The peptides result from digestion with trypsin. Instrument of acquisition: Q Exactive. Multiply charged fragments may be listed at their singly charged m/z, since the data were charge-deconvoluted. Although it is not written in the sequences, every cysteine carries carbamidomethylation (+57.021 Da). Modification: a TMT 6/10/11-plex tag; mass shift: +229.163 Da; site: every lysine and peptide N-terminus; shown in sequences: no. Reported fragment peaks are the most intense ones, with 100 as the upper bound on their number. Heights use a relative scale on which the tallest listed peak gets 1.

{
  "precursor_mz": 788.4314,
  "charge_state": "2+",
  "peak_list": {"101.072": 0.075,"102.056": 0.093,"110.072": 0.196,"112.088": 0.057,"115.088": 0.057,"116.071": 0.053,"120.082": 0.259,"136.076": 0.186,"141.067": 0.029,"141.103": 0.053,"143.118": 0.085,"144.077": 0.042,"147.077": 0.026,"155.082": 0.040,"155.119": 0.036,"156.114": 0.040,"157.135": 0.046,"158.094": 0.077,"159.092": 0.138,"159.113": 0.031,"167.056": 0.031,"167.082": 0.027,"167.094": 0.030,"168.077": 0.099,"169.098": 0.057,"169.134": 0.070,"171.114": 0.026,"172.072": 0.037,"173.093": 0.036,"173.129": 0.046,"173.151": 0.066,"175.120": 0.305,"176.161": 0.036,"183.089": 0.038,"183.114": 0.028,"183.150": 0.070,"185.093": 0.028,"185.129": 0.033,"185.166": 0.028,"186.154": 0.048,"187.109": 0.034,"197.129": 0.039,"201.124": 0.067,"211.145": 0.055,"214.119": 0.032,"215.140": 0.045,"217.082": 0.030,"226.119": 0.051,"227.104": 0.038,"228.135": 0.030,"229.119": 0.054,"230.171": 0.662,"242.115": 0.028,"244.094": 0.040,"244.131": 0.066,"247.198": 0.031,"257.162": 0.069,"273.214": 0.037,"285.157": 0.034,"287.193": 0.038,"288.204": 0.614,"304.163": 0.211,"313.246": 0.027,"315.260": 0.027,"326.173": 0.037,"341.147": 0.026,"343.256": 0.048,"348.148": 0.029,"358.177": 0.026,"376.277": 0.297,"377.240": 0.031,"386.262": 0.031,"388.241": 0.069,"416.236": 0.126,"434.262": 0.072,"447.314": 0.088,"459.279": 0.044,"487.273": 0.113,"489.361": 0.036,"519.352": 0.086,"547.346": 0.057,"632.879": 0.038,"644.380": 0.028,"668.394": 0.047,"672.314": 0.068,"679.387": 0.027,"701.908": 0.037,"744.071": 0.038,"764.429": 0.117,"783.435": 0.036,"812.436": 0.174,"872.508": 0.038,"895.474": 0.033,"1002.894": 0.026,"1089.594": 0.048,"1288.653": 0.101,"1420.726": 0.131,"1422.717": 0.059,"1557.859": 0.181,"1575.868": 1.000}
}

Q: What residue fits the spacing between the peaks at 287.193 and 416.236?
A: A residue mass of 129.043, that of glutamate (E), matches the observed gap of 129.043.

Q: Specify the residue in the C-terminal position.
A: R, that is, arginine.

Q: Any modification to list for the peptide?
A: No reportable modification.

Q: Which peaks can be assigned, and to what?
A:
mz,ion
175.120,y1 +R
288.204,y2 +L
764.429,y6
1089.594,y9 +PID
287.193,b1 +G
416.236,b2 +E
487.273,b3 +A
812.436,b6 +PID
1288.653,b10
158.094,y1-NH3
895.474,b7-H2O
388.241,a2
459.279,a3
1575.868,precursor
326.173,internal-PID
102.056,imm(E)
112.088,imm(R-NH3)
120.082,imm(F)
230.171,tag ion

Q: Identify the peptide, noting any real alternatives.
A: GEAPIDTIFDLR
Posterior probability: 99%

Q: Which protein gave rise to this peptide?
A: GTP-binding protein (E6A55_00990, A0AAE6DEN8), residues 192 to 203 (shared; other genes: 1).

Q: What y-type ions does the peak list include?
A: y1, y2, y6 and y9.

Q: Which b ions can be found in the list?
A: b1, b2, b3, b6 and b10.